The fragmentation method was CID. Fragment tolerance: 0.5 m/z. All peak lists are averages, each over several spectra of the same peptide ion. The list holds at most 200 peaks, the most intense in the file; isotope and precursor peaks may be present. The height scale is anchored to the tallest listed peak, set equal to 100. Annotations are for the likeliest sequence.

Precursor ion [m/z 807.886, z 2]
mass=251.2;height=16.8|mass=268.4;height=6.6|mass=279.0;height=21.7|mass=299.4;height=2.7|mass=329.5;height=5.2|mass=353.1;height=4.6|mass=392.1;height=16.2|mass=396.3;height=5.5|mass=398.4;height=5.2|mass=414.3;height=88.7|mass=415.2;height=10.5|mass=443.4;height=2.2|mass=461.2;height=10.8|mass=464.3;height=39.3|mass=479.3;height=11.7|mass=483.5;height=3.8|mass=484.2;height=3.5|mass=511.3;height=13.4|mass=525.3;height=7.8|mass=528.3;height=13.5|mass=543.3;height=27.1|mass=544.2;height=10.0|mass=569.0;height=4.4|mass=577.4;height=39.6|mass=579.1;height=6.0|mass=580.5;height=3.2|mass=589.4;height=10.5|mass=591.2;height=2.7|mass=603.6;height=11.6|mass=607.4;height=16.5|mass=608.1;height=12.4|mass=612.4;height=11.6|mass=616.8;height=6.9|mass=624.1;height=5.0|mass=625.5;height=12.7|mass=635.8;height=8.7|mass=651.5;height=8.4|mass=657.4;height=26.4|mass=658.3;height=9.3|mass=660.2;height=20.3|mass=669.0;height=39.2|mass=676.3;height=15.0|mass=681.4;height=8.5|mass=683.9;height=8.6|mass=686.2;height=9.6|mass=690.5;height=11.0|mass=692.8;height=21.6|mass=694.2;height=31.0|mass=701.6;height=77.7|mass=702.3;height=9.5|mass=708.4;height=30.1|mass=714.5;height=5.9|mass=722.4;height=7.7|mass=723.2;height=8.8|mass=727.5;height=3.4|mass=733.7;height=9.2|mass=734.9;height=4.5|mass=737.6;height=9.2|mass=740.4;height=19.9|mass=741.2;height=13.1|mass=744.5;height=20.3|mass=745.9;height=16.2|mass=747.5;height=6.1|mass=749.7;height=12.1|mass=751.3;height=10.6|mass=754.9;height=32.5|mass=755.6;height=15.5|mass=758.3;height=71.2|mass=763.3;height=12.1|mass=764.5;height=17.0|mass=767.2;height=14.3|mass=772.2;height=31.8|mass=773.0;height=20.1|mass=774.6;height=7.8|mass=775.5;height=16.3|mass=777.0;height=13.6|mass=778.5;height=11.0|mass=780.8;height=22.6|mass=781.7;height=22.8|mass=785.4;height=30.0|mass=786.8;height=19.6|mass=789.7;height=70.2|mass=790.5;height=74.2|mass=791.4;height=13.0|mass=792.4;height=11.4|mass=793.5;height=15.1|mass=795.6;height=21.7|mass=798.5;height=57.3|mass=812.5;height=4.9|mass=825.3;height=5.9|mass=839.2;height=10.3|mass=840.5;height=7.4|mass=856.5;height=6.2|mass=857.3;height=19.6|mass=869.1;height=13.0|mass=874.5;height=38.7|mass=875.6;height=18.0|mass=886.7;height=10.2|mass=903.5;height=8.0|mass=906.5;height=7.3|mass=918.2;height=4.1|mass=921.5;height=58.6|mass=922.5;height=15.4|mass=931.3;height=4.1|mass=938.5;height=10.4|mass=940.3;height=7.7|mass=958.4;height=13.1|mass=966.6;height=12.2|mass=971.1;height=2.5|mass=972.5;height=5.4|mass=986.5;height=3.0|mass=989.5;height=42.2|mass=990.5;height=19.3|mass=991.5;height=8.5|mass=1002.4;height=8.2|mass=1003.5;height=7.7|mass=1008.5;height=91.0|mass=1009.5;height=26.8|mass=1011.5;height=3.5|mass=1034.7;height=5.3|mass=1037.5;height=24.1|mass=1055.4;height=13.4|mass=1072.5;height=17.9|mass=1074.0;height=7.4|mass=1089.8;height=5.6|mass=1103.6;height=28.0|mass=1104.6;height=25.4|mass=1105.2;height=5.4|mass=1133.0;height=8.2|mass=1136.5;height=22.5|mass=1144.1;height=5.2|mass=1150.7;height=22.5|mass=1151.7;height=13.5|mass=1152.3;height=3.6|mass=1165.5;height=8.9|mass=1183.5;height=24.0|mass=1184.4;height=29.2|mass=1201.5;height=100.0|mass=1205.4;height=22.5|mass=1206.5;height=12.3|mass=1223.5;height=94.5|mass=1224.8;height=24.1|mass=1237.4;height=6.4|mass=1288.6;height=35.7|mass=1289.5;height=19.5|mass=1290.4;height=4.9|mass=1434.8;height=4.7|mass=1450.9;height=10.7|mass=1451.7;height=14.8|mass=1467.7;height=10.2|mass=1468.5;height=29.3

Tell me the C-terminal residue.
K, lysine.

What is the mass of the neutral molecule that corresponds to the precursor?
1613.757 Da, found by subtracting 1.00728 from the m/z and multiplying the difference by 2.

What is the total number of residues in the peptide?
It contains 14 residues.

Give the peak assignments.
mz,ion
279.0,b2
392.1,b3
396.3,y4-H2O
414.3,y4
415.2,y4 isotope
461.2,b4-H2O
479.3,b4
525.3,y5-H2O
543.3,y5
544.2,y5 isotope
607.4,b5
612.4,y11++
657.4,y6
658.3,y6 isotope
669.0,y12++
676.3,b6-H2O
694.2,b6
740.4,y7-H2O
758.3,y7
857.3,b7
903.5,y8-H2O
921.5,y8
922.5,y8 isotope
940.3,b8-H2O
958.4,b8
1008.5,y9
1009.5,y9 isotope
1055.4,b9-NH3
1072.5,b9
1136.5,y10
1183.5,b10-H2O
1201.5,b10
1223.5,y11

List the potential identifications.
1. DYISQSYTNEPGLK (confidence 99%)

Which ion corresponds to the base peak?
m/z 1201.5 is identified as b10, representing the first 10 residues (DYISQSYTNE), charge 1+.

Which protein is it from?
Heat shock factor protein (hsf1, Q02953), residues 321 to 334.

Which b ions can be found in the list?
b2, b3, b4, b5, b6, b7, b8, b9 and b10.

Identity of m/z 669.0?
The ion y12++ accounts for m/z 669.0: the last 12 residues (ISQSYTNEPGLK), charge 2+.